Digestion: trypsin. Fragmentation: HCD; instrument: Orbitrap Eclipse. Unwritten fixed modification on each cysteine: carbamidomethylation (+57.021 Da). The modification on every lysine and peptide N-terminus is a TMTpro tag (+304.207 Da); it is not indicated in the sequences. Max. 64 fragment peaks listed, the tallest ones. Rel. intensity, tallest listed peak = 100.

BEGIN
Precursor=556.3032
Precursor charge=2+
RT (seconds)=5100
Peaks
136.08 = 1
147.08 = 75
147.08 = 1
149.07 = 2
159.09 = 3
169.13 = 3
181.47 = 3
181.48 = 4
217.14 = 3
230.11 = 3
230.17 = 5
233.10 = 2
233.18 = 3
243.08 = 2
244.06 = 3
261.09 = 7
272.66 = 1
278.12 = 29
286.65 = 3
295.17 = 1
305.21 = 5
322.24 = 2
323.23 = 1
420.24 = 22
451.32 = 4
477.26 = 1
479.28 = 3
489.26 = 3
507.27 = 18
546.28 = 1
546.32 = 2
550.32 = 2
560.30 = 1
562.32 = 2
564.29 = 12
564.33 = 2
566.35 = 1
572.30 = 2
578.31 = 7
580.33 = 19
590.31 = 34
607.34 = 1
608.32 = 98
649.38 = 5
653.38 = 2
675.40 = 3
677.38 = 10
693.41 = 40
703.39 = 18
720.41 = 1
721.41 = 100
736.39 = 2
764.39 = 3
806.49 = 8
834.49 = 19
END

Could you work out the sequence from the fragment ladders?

Precursor m/z 556.3032 at 2+ works out to 1110.592 Da neutral mass.

Take a proton (1.007) as the start and read the b series from the N-terminus:
b1 420.24: +419.23 = D with the terminal +304.21
b2 507.27: +87.03 = S
b3 608.32: +101.05 = T
b4 721.41: +113.09 = L/I
b5 834.49: +113.08 = L/I
Going from the last b ion to the whole peptide (MH+ minus water): 259.10 = a gap, perhaps C(+57.02) + V, or M + Q

That gives DSTLL{259.10}; these steps do not settle the rest. Each L may be isoleucine.

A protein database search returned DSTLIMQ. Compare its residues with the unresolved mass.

259.10: MQ, 259.099 by calculation
Total: 1110.592 Da calculated, 1110.592 Da from the precursor.

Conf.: confident, 99%
Interpreted peaks:
- y1, 147.08
- y2-17, 261.09
- y2, 278.12
- intact tag, 305.21
- b1, 420.24
- a2, 479.28
- b2-18, 489.26
- b2, 507.27
- a3, 580.33
- b3-18, 590.31
- b3, 608.32
- a4, 693.41
- b4-18, 703.39
- b4, 721.41
- a5, 806.49
- b5, 834.49